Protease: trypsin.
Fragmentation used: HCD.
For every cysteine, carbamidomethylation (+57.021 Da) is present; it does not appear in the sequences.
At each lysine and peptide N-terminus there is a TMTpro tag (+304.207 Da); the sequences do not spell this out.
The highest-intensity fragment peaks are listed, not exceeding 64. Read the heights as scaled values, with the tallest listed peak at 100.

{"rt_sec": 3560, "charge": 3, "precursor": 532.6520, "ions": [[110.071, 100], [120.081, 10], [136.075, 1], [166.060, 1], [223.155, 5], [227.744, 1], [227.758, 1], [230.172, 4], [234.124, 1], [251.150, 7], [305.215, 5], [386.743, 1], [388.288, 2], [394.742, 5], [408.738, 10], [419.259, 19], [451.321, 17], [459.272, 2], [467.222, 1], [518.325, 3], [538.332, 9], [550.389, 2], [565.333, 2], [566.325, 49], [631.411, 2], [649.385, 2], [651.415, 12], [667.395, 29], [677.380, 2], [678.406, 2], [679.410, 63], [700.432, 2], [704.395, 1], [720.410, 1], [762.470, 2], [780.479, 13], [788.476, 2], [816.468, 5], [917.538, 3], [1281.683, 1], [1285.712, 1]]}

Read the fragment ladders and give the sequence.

The precursor's neutral mass is 1594.934 Da, given m/z 532.6520 and charge 3+.

y-ion ladder, read starting at the C-terminus, from H2O plus a proton (19.018):
y1 451.321: +432.303 = K(+304.21)
y3 667.395: +216.074 = a gap consistent with D + T, or E + S
y4 780.479: +113.084 = L/I
y5 917.538: +137.059 = H
What is left from the last y ion to MH+: 678.40 = unidentified residues

The b-ion series, read from the N-terminus, with a start of 1.007 (one proton):
b1 419.259: +418.252 = N with the terminal +304.21
b2 566.325: +147.066 = F
b3 679.410: +113.085 = L/I
b4 816.468: +137.058 = H

These singly charged ions give only part of the sequence: NFLHL(216.074 Da)K. Each L may be isoleucine.

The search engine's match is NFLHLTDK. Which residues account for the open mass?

216.074 = TD (calculated 216.075)
Its calculated mass is 1594.933 Da, and the precursor gives 1594.934.

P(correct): 0.99
Peak annotations: y(1) +K = 451.321, y(3) +TD = 667.395, y(4) +L = 780.479, y(5) +H = 917.538, y(5)(2+) = 459.272, b(1) +N = 419.259, b(2) +F = 566.325, b(3) +L = 679.410, b(4) +H = 816.468, b(4)(2+) = 408.738, y(3)-H2O = 649.385, y(4)-H2O = 762.470, a(2) = 538.332, a(3) = 651.415, a(4) = 788.476, int. LH-CO = 223.155, int. LH = 251.150, int. HLTD = 467.222, imm H = 110.071, imm F = 120.081, tag ion = 305.215